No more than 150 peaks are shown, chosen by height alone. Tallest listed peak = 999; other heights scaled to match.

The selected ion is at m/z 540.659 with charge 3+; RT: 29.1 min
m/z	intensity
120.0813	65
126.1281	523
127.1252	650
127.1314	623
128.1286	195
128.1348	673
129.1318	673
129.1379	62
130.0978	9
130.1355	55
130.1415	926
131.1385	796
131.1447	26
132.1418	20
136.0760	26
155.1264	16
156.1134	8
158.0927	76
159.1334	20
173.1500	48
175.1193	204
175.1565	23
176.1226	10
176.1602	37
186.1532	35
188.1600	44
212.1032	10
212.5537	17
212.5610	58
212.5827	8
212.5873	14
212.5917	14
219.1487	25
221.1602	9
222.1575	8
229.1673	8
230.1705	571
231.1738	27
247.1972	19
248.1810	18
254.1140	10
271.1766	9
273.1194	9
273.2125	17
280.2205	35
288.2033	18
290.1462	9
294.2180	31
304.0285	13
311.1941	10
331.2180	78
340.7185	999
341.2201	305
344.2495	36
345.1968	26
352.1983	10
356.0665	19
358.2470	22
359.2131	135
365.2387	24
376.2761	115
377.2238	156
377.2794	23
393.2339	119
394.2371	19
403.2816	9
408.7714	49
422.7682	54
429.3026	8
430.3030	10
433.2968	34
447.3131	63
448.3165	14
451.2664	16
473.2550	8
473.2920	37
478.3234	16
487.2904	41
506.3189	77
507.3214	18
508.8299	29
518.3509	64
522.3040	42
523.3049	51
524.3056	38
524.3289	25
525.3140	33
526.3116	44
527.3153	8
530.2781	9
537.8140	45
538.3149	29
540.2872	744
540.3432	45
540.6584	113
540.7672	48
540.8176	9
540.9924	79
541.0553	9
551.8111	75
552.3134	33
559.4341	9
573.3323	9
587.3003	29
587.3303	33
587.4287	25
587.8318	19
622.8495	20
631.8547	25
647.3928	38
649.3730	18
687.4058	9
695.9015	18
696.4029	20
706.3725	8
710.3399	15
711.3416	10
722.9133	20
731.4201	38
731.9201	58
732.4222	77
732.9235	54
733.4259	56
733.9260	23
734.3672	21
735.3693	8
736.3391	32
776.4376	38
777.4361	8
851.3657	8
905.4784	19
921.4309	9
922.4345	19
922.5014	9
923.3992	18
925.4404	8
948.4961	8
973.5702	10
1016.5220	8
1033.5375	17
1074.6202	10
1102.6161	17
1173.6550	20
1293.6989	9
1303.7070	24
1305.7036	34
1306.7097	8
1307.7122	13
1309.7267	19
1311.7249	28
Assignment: (tmt)-K(tmt)QEEEAAK(tmt) - 0.90
Modifications: a TMT 6/10/11-plex tag on the N-terminus, a TMT 6/10/11-plex tag on K1 and a TMT 6/10/11-plex tag on K8 | Monoisotopic mass: 1618.9499 Da | Matched intensity: 57% | Backbone bonds with an ion: 7 of 7 | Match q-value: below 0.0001 | Residues the ladder does not order: none
Peak assignments: 376.2761: y1, 447.3131: y2, 518.3509: y3, 647.3928: y4, 776.4376: y5, 905.4784: y6, 1033.5375: y7, 587.4287: b1, 294.2180: b1 2+, 358.2470: b2 2+, 422.7682: b3 2+, 973.5702: b4, 487.2904: b4 2+, 1102.6161: b5, 551.8111: b5 2+, 1173.6550: b6, 587.3303: b6 2+, 622.8495: b7 2+, 429.3026: y2-H2O, 559.4341: a1, 1074.6202: a5, 540.6584: prec 3+, 230.1705: whole tag, 126.1281: reporter, 127.1252: reporter, 127.1314: reporter, 128.1286: reporter, 128.1348: reporter, 129.1318: reporter, 129.1379: reporter, 130.1355: reporter, 130.1415: reporter, 131.1385: reporter, 131.1447: reporter, 132.1418: reporter 13C, 231.1738: whole tag 13C, 377.2794: y1 13C, 448.3165: y2 13C, 540.9924: prec 3+ 13C, 552.3134: b5 2+ 13C, 587.8318: b6 2+ 13C, 777.4361: y5 13C

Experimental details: Sample origin: Mus musculus. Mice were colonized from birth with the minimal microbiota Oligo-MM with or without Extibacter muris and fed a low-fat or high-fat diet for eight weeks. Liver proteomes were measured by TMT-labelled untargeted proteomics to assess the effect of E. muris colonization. The protease here was trypsin. Spectra were acquired on Q Exactive HF.